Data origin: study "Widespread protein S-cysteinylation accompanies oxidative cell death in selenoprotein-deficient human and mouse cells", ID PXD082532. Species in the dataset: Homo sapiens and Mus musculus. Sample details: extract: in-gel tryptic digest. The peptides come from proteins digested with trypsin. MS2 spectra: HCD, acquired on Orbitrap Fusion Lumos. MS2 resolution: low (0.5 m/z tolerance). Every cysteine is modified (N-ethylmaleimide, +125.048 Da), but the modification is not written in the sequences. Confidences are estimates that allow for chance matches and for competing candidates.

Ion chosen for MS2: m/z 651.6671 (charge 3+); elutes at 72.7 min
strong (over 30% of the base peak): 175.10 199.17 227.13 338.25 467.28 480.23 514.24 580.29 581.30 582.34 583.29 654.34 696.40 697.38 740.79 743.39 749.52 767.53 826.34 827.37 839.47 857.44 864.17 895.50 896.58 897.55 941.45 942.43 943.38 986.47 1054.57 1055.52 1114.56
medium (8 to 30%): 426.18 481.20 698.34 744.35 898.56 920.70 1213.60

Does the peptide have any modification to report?
No, none.

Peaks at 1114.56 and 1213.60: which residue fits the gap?
Gap of 99.04 observed, consistent with residue mass 99.07 for valine (V).

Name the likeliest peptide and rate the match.
LLTQHFVQENYLEYR - very high

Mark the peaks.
{"y1": 175.10, "a2": 199.17, "b2": 227.13, "y2": 338.25, "y3": 467.28, "y4": 580.29, "y5": 743.39, "y5 13C": 744.35, "y11 2+": 749.52, "b7": 839.47, "y6": 857.44, "y13 2+": 864.17, "y14 2+": 920.70, "y7": 986.47, "y8": 1114.56, "y9": 1213.60}